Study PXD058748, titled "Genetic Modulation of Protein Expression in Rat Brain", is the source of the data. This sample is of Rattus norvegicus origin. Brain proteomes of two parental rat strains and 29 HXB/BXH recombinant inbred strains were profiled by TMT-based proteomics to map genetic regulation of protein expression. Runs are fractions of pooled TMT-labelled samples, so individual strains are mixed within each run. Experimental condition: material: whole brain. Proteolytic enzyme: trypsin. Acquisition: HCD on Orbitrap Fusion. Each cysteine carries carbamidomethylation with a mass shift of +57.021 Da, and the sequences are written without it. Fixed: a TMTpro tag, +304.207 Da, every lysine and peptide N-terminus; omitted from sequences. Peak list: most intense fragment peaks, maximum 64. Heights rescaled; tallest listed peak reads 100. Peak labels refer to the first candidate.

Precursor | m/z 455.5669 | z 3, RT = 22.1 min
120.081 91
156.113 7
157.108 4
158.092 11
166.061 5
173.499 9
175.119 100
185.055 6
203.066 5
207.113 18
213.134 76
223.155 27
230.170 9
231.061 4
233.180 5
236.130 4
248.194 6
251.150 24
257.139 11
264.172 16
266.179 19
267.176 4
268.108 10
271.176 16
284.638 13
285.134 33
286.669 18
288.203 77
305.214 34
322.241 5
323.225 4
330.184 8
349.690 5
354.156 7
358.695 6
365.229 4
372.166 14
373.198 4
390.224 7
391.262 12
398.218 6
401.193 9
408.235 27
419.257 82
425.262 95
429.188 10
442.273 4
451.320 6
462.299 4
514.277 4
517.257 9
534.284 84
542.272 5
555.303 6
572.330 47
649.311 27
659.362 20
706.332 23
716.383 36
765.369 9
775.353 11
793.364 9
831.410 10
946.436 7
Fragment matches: imm(F) (120.081) | y_1-H2O (157.108) | y_1-NH3 (158.092) | y_1 (175.119) | int(DD-CO) (203.066) | y_3++ (213.134) | int(HI-CO) (223.155) | int(DD) (231.061) | int(HI) (251.150) | int(FH-CO) (257.139) | y_2-NH3 (271.176) | int(FH) (285.134) | y_4++ (286.669) | y_2 (288.203) | intact tag (305.214) | y_5++ (330.184) | y_6-H2O++ (349.690) | int(SFH-H2O) (354.156) | y_6++ (358.695) | int(SFH) (372.166) | a_1 (391.262) | int(FHI) (398.218) | y_3-NH3 (408.235) | b_1 (419.257) | y_3 (425.262) | int(GSFH) (429.188) | b_2-NH3 (517.257) | b_2 (534.284) | y_4-NH3 (555.303) | y_4 (572.330) | b_3 (649.311) | y_5 (659.362) | b_4 (706.332) | y_6 (716.383) | a_5 (765.369) | b_5-H2O (775.353) | b_5 (793.364) | y_7 (831.410) | y_8 (946.436)
Matches:
1. NDDGSFHIR, very high, 99%
Modified residues: only the fixed ones | Formula: C52[13C]7H90N16[15N]2O19 | Monoisotopic mass: 1363.6805 Da | Precursor mass error: -1.2 ppm | Intensity explained: 86% | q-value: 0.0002 | Protein match: Similar to CG31653-PA, isoform CRA_a (Bltp3b, A6IFS5) | Protein positions: 1350-1358 | Species: Rattus norvegicus | Measured neutral mass: 1363.679 Da | Order not fixed by the main ion series: none